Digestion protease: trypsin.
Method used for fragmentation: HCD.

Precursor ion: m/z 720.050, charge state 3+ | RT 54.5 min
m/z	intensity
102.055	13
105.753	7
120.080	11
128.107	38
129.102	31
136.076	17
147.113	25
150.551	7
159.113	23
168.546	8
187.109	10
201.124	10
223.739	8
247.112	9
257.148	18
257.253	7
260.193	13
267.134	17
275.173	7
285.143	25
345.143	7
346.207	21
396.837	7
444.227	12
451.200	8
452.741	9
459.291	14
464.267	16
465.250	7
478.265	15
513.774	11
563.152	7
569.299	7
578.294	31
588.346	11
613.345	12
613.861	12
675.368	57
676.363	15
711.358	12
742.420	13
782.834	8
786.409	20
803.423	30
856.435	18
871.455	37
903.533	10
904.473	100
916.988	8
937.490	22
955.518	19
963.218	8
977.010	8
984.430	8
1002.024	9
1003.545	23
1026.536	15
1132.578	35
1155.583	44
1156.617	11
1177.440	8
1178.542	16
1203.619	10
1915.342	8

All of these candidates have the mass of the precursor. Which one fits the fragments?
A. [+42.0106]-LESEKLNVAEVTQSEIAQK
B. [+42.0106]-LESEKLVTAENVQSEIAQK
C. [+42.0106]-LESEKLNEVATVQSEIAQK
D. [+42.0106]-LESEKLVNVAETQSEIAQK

Answer A: [+42.0106]-LESEKLNVAEVTQSEIAQK. The matched b and y ions number 22 for A, 10 for B, 14 for C and 15 for D.

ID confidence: 0.99
Fragment assignments:
y8	904.47
y6	675.37
b10	1155.58
a1	128.11
y10	1132.58
y1-H2O	129.10
b10++	578.29
y7	803.42
y1	147.11
b2	285.14
y9	1003.55
y17++	937.49
y3	346.21
y7-NH3	786.41
b8	955.52
a2	257.15
b7	856.44
b2-H2O	267.13
b8++	478.27
b9	1026.54
y4	459.29
immonium E	102.06
y8-NH3++	444.23
y5	588.35
b9++	513.77
y11	1203.62
internal-VT	201.12
y8++	452.74
y18++	1002.02
b10-H2O++	569.30
y2	275.17